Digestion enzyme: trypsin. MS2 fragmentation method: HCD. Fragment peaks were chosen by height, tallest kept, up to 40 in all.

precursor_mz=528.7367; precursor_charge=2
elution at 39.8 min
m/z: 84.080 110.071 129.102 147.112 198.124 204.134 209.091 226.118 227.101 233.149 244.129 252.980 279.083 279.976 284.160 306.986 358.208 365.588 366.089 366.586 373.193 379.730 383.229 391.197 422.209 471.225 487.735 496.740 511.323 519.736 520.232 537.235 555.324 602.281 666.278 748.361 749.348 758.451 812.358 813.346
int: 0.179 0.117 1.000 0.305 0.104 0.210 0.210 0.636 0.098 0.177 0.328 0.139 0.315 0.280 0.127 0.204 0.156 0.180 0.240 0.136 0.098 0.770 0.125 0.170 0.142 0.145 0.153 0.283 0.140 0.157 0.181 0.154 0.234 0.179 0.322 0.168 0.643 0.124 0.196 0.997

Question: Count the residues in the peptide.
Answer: Residue count: 9.

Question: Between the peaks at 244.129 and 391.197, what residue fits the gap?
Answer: Peak-to-peak difference 147.068; matches phenylalanine (F), residue mass 147.068.

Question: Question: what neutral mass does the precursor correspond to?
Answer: Subtract 1.00728 from the m/z and multiply the result by 2: 1055.459 Da.

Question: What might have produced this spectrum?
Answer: {"DKFEN[Deamidated]M[Oxidation]GAK": 0.98}

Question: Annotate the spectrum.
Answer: [(84.080, "imm K-NH3"), (129.102, "y1-H2O"), (147.112, "y1"), (226.118, "b2-H2O"), (227.101, "b2-NH3"), (244.129, "b2"), (358.208, "y4-CH4SO"), (373.193, "b3-H2O"), (391.197, "b3"), (422.209, "y4"), (471.225, "y8^2"), (496.740, "precursor-CH4SO^2"), (519.736, "precursor-H2O^2"), (537.235, "y5"), (602.281, "y6-CH4SO"), (666.278, "y6"), (749.348, "y7-CH4SO"), (813.346, "y7")]